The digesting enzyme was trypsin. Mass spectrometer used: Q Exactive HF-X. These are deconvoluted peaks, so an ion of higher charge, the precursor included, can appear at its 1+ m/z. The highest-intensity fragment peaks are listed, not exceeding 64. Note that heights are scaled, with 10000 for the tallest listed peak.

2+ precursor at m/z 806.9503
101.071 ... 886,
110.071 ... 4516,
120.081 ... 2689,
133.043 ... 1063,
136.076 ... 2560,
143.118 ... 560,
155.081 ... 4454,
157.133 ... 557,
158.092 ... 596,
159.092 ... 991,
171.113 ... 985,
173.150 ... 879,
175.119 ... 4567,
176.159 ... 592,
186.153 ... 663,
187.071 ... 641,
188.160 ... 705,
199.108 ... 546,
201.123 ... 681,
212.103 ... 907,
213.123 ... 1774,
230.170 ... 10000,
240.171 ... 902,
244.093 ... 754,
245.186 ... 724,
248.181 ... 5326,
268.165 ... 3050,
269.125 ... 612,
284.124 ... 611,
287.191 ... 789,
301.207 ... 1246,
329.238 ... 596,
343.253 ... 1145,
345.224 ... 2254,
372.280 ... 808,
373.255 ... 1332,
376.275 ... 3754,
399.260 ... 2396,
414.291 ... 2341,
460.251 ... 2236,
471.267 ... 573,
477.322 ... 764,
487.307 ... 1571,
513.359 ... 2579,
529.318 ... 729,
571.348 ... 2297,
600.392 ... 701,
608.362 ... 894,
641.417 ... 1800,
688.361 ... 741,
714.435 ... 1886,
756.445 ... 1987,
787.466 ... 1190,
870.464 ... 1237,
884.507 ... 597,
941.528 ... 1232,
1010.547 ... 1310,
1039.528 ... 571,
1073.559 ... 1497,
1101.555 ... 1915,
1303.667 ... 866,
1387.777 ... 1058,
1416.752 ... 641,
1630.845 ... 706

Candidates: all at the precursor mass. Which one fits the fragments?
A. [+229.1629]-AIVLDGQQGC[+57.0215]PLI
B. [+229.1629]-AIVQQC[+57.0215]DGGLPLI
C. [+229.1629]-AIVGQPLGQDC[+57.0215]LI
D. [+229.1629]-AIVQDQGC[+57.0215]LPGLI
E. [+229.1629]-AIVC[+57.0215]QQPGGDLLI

[+229.1629]-AIVQDQGC[+57.0215]LPGLI, choice D. Totals of matched b and y ions: 4 for A, 6 for B, 4 for C, 10 for D and 4 for E.

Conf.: firm, 99%
Ions assigned: imm(Q) = 101.071 | imm(C(cam)) = 133.043 | intact tag = 230.170 | y2 = 245.186 | b1 = 301.207 | y4 = 399.260 | b2 = 414.291 | b3 = 513.359 | b4 = 641.417 | b5 = 756.445 | b6 = 884.507 | b7 = 941.528 | a8 = 1073.559 | b8 = 1101.555